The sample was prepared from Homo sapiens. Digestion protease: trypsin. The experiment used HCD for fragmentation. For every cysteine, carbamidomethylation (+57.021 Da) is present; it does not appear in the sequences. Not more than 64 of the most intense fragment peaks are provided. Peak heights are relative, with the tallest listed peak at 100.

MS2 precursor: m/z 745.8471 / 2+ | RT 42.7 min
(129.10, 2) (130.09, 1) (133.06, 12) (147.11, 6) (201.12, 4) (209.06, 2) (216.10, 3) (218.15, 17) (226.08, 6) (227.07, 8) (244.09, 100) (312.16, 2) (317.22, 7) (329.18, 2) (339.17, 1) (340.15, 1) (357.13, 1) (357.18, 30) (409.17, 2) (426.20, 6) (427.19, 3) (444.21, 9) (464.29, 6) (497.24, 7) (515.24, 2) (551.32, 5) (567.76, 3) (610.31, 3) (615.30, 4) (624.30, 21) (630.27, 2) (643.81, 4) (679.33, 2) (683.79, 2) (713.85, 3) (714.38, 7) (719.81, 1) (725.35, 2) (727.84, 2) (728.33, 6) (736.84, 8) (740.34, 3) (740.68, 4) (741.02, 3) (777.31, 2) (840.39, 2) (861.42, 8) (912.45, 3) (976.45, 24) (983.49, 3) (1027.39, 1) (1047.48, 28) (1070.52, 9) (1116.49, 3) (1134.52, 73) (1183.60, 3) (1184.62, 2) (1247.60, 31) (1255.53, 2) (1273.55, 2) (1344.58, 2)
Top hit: DQLSADM[+15.9949]YSFVAK
Assignment confidence: firm, 99%
PTMs: oxidation on M7 | Formula: C65H99N15O23S | From protein: Rho GTPase-activating protein 44 (ARHGAP44, Q17R89) | Residues: 195-207 | Species: Homo sapiens | Measured neutral mass: 1489.680 Da | Order taken from the database: D1-Q2
Peak identities:
(129.10, 2) [y1-H2O] (130.09, 1) [y1-NH3] (133.06, 12) [n/a] (147.11, 6) [y1] (201.12, 4) [y2-NH3] (209.06, 2) [n/a] (216.10, 3) [a2] (218.15, 17) [y2] (226.08, 6) [b2-H2O] (227.07, 8) [b2-NH3] (244.09, 100) [b2] (312.16, 2) [n/a] (317.22, 7) [y3] (329.18, 2) [a3] (339.17, 1) [b3-H2O] (340.15, 1) [b3-NH3] (357.13, 1) [n/a] (357.18, 30) [b3] (409.17, 2) [n/a] (426.20, 6) [b4-H2O] (427.19, 3) [b4-NH3] (444.21, 9) [b4] (464.29, 6) [y4] (497.24, 7) [b5-H2O] (515.24, 2) [b5] (551.32, 5) [y5] (567.76, 3) [y10(2+)] (610.31, 3) [n/a] (615.30, 4) [y11-H2O(2+)] (624.30, 21) [y11(2+)] (630.27, 2) [b6] (643.81, 4) [n/a] (679.33, 2) [y12-H2O(2+)] (683.79, 2) [n/a] (713.85, 3) [precursor-CH4SO(2+)] (714.38, 7) [y6] (719.81, 1) [n/a] (725.35, 2) [n/a] (727.84, 2) [n/a] (728.33, 6) [n/a] (736.84, 8) [precursor-H2O(2+)] (740.34, 3) [n/a] (740.68, 4) [n/a] (741.02, 3) [n/a] (777.31, 2) [b7] (840.39, 2) [n/a] (861.42, 8) [y7] (912.45, 3) [y8-CH4SO] (976.45, 24) [y8] (983.49, 3) [y9-CH4SO] (1027.39, 1) [n/a] (1047.48, 28) [y9] (1070.52, 9) [y10-CH4SO] (1116.49, 3) [n/a] (1134.52, 73) [y10] (1183.60, 3) [y11-CH4SO] (1184.62, 2) [n/a] (1247.60, 31) [y11] (1255.53, 2) [b11-H2O] (1273.55, 2) [b11] (1344.58, 2) [b12]